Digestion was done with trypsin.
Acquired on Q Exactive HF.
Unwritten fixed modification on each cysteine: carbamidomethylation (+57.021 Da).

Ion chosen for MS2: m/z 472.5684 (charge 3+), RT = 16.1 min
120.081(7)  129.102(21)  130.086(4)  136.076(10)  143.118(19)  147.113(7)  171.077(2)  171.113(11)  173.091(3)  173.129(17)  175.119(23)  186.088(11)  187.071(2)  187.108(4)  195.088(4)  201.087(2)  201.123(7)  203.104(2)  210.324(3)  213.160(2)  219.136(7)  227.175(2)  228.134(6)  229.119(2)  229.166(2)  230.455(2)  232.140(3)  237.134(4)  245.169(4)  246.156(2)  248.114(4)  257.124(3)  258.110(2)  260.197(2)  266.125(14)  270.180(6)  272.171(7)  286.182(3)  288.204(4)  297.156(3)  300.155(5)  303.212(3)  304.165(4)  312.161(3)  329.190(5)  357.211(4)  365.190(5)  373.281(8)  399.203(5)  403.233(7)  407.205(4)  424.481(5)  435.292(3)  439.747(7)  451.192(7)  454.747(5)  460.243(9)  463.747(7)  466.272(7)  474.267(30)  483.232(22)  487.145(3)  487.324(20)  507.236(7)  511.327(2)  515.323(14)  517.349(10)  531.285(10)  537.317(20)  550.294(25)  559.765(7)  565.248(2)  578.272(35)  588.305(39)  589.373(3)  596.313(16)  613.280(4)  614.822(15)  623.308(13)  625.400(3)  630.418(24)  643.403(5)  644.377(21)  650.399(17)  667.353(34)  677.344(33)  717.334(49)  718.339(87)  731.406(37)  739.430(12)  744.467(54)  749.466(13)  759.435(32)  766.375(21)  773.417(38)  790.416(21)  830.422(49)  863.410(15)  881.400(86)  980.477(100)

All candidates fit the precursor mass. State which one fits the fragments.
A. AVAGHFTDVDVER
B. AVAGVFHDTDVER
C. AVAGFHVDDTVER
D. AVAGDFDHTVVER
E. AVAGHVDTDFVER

Candidate E: AVAGHVDTDFVER.

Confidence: 0.99
Peaks accounted for: 980.477 = y(8); 881.400 = y(7); 550.294 = y(4); 175.119 = y(1); 766.375 = y(6); 143.118 = a(2); 266.125 = internal-AGH; 623.308 = y(11)++; 171.113 = b(2); 507.236 = b(10)++; 120.081 = imm. F; 403.233 = y(3); 228.134 = internal-VAG; 304.165 = y(2)